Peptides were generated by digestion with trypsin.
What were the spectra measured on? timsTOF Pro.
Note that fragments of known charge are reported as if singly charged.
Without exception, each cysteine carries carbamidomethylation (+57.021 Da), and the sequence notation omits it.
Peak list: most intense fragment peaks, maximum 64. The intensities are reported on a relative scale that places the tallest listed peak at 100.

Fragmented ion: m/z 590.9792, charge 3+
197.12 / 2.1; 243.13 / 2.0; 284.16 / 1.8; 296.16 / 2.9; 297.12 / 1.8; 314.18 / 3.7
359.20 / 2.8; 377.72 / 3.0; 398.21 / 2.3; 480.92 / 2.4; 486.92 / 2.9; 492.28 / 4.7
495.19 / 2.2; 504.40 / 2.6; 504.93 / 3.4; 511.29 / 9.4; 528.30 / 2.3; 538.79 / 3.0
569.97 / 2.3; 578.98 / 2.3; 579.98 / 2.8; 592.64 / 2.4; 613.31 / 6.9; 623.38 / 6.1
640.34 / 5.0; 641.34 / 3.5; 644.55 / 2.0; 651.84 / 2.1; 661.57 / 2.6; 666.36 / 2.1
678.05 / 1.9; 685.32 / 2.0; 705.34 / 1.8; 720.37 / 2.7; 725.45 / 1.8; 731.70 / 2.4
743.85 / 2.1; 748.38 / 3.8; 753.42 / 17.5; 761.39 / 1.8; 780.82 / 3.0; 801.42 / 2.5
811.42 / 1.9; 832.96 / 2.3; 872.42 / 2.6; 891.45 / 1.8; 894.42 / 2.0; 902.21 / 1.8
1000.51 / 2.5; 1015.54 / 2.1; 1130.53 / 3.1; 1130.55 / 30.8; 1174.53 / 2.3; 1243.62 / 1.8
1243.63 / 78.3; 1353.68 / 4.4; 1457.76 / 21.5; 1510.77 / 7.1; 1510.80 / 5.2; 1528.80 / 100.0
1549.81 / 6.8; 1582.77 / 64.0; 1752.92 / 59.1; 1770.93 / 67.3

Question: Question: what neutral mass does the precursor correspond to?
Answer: 1769.916 Da [(m/z − 1.00728) × 3].

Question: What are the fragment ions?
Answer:
* 398.21 = y_3 +NHK
* 640.34 = y_5 +EL
* 753.42 = y_6 +L
* 1130.55 = y_9 +DDF
* 1243.63 = y_10 +L
* 1457.76 = y_11 +K(hib)
* 1528.80 = y_12 +A
* 243.13 = b_2 +EI
* 528.30 = b_4 +AK(hib)
* 613.31 = y_10-H2O++
* 720.37 = y_11-H2O++
* 1510.80 = y_12-H2O
* 296.16 = b_3-H2O
* 623.38 = b_5-H2O
* 1000.51 = b_8-H2O
* 1243.62 = b_10-NH3
* 1770.93 = parent

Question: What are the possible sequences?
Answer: {"EIAK(hib)LDDFLELNHK": 0.90}